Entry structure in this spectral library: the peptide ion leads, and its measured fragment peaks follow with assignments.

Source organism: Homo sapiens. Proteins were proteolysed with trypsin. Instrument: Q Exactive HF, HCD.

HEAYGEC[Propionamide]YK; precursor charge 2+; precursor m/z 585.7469
83.061/1.71
84.045/2.95 (Imm-E-H2O)
84.081/20.67 (Imm-K-NH3)
86.097/6.46
87.079/1.71
91.879/1.79
93.045/1.41
101.071/4.85
102.055/1.80 (Imm-E)
104.053/2.94
110.071/100.00 (Imm-H)
110.078/2.80
129.065/4.68
129.102/26.32 (y1-H2O+)
130.086/15.38 (y1-NH3+)
136.076/21.17 (Imm-Y)
138.055/4.66
138.066/4.56
147.058/9.20
147.112/21.34 (y1+)
154.964/1.79
169.133/1.49
175.118/6.48
194.092/1.78
201.087/1.46 (int(EA))
203.102/1.54
221.103/4.86
230.150/2.34
239.113/16.33 (a2+)
240.095/1.63
248.159/5.66
249.097/12.55 (b2-H2O+)
258.107/1.55
258.144/2.01
267.108/29.05 (b2+)
310.122/1.37
310.175/6.43 (y2+)
320.135/8.39 (b3-H2O+)
338.145/2.34 (b3+)
349.158/1.95
377.154/9.88
395.165/6.87
435.243/2.81
436.699/5.62
457.721/7.86
478.726/1.57
484.221/11.58 (y3+)
558.232/1.88 (b5+)
568.758/1.66
576.739/1.96 (parent-H2O++)
577.264/6.28
619.838/2.51
670.280/10.02 (y5+)
687.262/8.83 (b6+)
725.390/1.89
732.416/1.78
759.354/1.91
777.374/17.10
789.299/1.51
833.344/9.05 (y6+)
861.310/2.54 (b7+)
904.383/14.07 (y7+)
914.437/2.40
1033.419/5.51 (y8+)
Confidence: fairly high, 90%

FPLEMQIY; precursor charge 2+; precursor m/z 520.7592
72.081/13.55
74.060/5.18
84.045/22.66 (Imm-E-H2O)
84.081/9.02
86.097/100.00 (Imm-L/I)
88.040/1.57
91.882/4.17
101.071/11.08 (Imm-Q)
102.056/1.58 (Imm-E)
104.053/6.93 (Imm-M)
110.072/7.31
115.087/1.29
119.049/2.65
120.081/18.51 (Imm-F)
123.044/1.62
129.066/2.46
129.102/11.16
130.065/1.96
130.086/2.13
136.075/42.46 (Imm-Y)
143.118/1.32
147.044/1.51
147.113/7.28
149.045/1.48
157.134/1.48
165.054/31.88
165.068/1.64
167.055/8.07
169.133/1.98
173.128/1.56
175.119/6.04
182.081/50.59 (y1+)
182.097/2.52
183.149/7.70 (int(PL-CO))
197.129/2.70
197.855/1.44
211.144/9.74 (int(PL))
217.135/2.46 (a2+)
239.139/2.53
245.128/4.89 (b2+)
260.107/2.11 (int(MQ))
282.052/1.41
295.164/2.32 (y2+)
299.060/13.60
301.059/5.68
340.186/13.62 (int(PLE))
344.977/1.84
345.977/2.13
346.974/1.31
356.160/1.75
358.210/3.87 (b3+)
360.029/1.48
373.190/1.72 (int(MQI))
445.908/1.24
469.242/4.39 (b4-H2O+)
471.227/4.58 (int(PLEM))
487.254/13.93 (b4+)
542.296/2.03
590.297/1.64 (a5+)
599.285/6.54 (int(PLEMQ))
618.292/6.77 (b5+)
619.818/2.08
635.314/8.67
746.347/7.33 (b6+)
Confidence: high, 98%